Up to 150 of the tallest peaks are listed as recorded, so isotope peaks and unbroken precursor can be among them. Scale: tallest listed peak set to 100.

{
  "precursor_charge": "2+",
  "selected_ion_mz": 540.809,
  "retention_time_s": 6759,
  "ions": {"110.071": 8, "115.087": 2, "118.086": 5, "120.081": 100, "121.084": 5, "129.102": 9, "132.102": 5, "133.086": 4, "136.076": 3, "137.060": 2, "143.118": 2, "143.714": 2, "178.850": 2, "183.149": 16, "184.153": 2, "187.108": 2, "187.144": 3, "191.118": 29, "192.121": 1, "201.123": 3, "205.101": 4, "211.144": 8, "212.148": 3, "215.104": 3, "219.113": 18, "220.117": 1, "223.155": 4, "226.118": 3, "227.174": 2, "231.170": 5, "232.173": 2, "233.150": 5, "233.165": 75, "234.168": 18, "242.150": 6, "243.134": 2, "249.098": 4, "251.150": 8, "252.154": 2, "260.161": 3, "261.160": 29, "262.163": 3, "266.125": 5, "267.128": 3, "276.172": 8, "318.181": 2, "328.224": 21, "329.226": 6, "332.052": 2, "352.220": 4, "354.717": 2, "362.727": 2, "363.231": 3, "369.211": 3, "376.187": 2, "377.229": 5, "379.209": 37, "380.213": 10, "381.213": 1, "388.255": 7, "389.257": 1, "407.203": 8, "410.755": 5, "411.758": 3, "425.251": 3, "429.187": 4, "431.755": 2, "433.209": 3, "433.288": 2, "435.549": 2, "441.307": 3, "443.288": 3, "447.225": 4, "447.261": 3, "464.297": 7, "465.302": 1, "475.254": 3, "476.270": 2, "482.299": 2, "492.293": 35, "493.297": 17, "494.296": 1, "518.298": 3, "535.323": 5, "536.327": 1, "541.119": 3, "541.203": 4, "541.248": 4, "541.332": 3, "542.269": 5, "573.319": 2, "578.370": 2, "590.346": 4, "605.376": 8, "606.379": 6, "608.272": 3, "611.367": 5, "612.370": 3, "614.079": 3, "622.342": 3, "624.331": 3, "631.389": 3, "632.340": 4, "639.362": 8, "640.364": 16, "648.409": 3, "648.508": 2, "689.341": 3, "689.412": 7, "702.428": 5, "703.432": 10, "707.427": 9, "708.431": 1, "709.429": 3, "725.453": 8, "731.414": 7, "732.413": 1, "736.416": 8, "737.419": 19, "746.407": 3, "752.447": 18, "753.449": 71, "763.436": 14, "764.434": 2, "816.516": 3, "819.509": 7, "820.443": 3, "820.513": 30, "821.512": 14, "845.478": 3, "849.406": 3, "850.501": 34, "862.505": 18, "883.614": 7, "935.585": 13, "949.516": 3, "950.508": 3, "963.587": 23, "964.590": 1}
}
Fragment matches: 120.081 imm(F), 191.118 a2, 862.505 y7, 219.113 b2, 763.436 y6, 388.255 y3, 242.150 y2-H2O, 535.323 y4, 132.102 y1, 121.084 imm(F) isotope, 648.409 y5, 475.254 int. VDLF, 518.298 y4-NH3, 845.478 y7-NH3, 260.161 y2, 949.516 b8, 433.209 b4, 746.407 y6-NH3, 631.389 y5-NH3, 376.187 int. DLF, 318.181 b3, 764.434 y6 isotope, 243.134 y2-NH3, 431.755 y7++, 536.327 y4 isotope, 389.257 int. LFK, 192.121 a2 isotope, 220.117 b2 isotope
Likeliest peptide: FAVDLFKQL
Posterior probability: 99%
Modified residues: none
Chemical formula: C53H81N11O13
Theoretical neutral mass: 1079.6015 Da
Bonds covered: 7 of 8
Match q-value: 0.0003
Protein match: Serpin B5 (SERPINB5, P36952)
Organism: Homo sapiens
Neutral mass: 1079.603 Da
Order not shown by the fragments: F1-A2

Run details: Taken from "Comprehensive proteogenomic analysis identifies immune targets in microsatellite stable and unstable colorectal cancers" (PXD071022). Derived from Homo sapiens. The peptides were not produced by a protease digestion step. MS used: Orbitrap Ascend.